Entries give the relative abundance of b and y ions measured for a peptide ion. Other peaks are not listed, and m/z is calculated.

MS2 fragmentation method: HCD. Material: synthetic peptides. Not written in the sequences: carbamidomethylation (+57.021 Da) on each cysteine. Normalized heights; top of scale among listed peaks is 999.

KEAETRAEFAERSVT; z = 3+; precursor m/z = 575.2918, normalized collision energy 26
120.066	20	y(1)+
258.145	20	b(2)+
329.182	10	b(3)+
358.190	10	b(6)++
458.225	70	b(4)+
591.310	10	y(5)+
633.826	210	y(11)++
662.347	20	y(6)+
698.347	80	y(12)++
733.865	689	y(13)++
798.387	999	y(14)++
802.905	10	b(14)++
809.415	40	y(7)+

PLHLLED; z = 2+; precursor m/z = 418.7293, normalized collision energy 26
134.045	599	y(1)+
211.144	30	b(2)+
231.147	70	b(4)++
263.087	200	y(2)+
287.689	260	b(5)++
348.203	579	b(3)+
352.211	699	b(6)++
376.171	50	y(3)+
461.287	999	b(4)+
489.255	40	y(4)+
574.371	579	b(5)+
626.314	30	y(5)+
703.414	290	b(6)+
739.398	40	y(6)+

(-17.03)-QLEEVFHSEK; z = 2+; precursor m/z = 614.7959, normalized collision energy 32
147.113	380	y(1)+
225.123	340	b(2)+
276.155	80	y(2)+
354.166	509	b(3)+
363.187	480	y(3)+
373.695	60	y(6)++
438.217	120	y(7)++
483.209	490	b(4)+
500.246	519	y(4)+
502.738	160	y(8)++
559.280	90	y(9)++
582.277	350	b(5)+
647.315	999	y(5)+
729.345	50	b(6)+
746.383	500	y(6)+
866.404	70	b(7)+
875.426	370	y(7)+
953.436	50	b(8)+
1004.468	110	y(8)+
1082.479	50	b(9)+